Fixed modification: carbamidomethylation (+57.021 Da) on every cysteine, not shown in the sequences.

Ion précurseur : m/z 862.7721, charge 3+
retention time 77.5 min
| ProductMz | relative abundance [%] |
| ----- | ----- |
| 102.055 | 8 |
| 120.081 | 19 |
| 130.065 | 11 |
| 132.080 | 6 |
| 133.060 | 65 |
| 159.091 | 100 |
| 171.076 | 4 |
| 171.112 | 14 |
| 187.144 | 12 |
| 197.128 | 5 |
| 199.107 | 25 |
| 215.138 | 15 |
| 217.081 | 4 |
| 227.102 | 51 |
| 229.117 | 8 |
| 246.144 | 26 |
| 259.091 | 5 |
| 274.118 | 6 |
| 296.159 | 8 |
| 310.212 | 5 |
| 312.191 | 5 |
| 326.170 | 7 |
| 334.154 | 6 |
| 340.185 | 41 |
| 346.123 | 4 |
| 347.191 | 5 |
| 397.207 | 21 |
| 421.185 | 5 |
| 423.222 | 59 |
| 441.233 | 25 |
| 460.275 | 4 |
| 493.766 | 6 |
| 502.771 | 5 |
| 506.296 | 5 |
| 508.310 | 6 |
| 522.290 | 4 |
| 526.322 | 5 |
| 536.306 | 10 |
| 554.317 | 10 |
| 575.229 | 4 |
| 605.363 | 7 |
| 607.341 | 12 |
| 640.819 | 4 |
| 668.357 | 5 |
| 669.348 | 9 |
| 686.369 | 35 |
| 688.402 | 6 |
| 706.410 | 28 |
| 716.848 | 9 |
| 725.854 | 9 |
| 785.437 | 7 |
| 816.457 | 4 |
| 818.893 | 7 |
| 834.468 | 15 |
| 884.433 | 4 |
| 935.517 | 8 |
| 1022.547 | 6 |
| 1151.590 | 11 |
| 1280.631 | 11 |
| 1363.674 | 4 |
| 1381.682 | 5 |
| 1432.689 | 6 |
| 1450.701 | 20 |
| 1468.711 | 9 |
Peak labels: 133.060 [y1 +N], 246.144 [y2 +L], 347.191 [y3 +T], 460.275 [y4 +L], 686.369 [y6 +PE], 785.437 [y7 +V], 199.107 [b2 +TP], 296.159 [b3 +P], 397.207 [b4 +T], 607.341 [b6 +PL], 706.410 [b7 +V], 834.468 [b8 +Q], 935.517 [b9 +T], 1022.547 [b10 +S], 1151.590 [b11 +E], 1280.631 [b12 +E], 1381.682 [b13 +T], 1468.711 [b14 +S], 229.117 [y2-NH3], 668.357 [y6-H2O], 669.348 [y6-NH3], 688.402 [b7-H2O], 816.457 [b8-H2O], 1363.674 [b13-H2O], 1450.701 [b14-H2O], 171.112 [a2], 187.144 [internal-LT-CO], 197.128 [internal-VP], 215.138 [internal-LT], 217.081 [internal-SE], 227.102 [internal-PE], 259.091 [internal-EE], 274.118 [internal-SW], 310.212 [internal-PLV], 312.191 [internal-TPL], 326.170 [internal-VPE], 334.154 [internal-WF], 340.185 [internal-PEL], 346.123 [internal-SEE], 421.185 [internal-SWF], 441.233 [internal-PELT], 506.296 [internal-PPTPL], 508.310 [internal-PTPLV], 554.317 [internal-PELTL], 605.363 [internal-PPTPLV], 102.055 [immonium E], 120.081 [immonium F], 159.091 [immonium W]
Sequence: TPPTPLVQTSEETSWFVPELTLN, 99%
PTMs: none
Monoisotopic mass: 2585.2901 Da
Error: +1.7 ppm
Backbone bonds with an ion: 18 of 22
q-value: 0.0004
From protein: Uncharacterized protein LOC116287357 (LOC116287357, A0A6P8H0D8)
Residues: 402-424
Observed mass: 2585.294 Da
Order taken from the database: T1-P2, P5-L6, W15-F16, P18-E19

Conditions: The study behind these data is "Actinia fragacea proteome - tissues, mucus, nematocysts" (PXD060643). The specimen is from Actinia fragacea. Recorded for this sample: material: nematocysts; extract: SDT buffer protein extract, trypsin digest. Digested with trypsin. The mass spectrometer used for acquisition was Q Exactive HF.